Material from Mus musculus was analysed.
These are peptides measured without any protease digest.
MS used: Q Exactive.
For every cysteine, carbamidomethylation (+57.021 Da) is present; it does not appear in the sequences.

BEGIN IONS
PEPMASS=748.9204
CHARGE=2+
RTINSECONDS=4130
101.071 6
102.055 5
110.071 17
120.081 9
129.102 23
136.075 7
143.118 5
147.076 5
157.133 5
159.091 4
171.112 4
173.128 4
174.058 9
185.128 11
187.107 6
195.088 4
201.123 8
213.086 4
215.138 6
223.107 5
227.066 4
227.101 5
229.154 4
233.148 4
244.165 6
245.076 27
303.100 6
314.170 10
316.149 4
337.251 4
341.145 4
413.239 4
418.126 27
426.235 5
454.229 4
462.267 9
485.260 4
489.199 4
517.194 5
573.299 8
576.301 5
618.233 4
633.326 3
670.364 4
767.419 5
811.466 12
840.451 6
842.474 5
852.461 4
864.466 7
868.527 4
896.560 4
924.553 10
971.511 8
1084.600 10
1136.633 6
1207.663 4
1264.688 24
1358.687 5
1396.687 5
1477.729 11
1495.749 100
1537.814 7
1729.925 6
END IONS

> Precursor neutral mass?
Evaluating 2 × (m/z − 1.00728) gives 1495.826 Da.

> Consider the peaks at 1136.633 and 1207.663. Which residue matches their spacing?
Difference 71.030, in line with alanine (A) (residue mass 71.037).

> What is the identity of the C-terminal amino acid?
It is threonine (T).

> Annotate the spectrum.
233.148: y2; 842.474: y8; 971.511: y9; 1084.600: y10; 185.128: b2; 314.170: b3; 413.239: b4; 811.466: b7; 924.553: b8; 1136.633: b10; 1207.663: b11; 1264.688: b12; 102.055: y1-H2O; 215.138: y2-H2O; 157.133: a2; 896.560: a8; 341.145: int PDAG; 454.229: int PDAGI

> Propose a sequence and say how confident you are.
LAEVIERIPDAGIT (99%)

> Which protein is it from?
Sulfotransferase (Sult6b2, B7ZWN4), residues 53 to 66.

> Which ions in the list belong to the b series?
b2, b3, b4, b7, b8, b10, b11 and b12.